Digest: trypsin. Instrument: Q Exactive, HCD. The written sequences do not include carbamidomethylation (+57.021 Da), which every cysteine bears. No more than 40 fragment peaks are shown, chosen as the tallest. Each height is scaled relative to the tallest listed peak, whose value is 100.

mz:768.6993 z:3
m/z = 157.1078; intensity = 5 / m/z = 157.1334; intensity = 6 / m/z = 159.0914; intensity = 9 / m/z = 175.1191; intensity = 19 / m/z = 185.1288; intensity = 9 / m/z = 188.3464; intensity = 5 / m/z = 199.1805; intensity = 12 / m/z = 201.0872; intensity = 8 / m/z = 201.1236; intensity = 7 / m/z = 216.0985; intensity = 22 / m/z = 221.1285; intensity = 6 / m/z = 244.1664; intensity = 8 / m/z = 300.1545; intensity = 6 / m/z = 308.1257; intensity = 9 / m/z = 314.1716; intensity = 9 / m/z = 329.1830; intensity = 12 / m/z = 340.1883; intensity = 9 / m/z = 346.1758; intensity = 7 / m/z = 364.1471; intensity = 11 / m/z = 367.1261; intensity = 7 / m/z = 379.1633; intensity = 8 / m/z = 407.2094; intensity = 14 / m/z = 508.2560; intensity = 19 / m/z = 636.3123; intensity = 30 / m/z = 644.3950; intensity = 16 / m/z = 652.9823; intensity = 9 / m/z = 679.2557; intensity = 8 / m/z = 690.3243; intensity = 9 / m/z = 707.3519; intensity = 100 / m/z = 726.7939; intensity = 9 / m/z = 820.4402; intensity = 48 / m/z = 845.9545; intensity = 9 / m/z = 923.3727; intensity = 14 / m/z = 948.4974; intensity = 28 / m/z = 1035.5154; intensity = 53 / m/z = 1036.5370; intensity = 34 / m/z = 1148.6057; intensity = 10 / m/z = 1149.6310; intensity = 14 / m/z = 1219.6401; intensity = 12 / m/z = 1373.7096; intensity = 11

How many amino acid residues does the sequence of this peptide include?
It has 21 residues.

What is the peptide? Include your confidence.
#1 ASYGVEDAEYAISQLAQTTMR: 0.99

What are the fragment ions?
175.12 [y1 +R], 407.21 [y3 +TM], 508.26 [y4 +T], 636.31 [y5 +Q], 707.35 [y6 +A], 820.44 [y7 +L], 948.50 [y8 +Q], 1035.52 [y9 +S], 1148.61 [y10 +I], 1219.64 [y11 +A], 379.16 [b4], 157.11 [y1-H2O], 690.32 [y6-NH3], 157.13 [internal-AI-CO], 185.13 [internal-AI], 201.09 [internal-AE], 201.12 [internal-IS], 216.10 [internal-SQ], 308.13 [internal-SYG], 329.18 [internal-ISQ]

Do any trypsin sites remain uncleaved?
No missed sites.

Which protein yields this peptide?
Stomatin-like protein 2, mitochondrial (MMYC01_202508, A0A175WDE0), residues 170 to 190.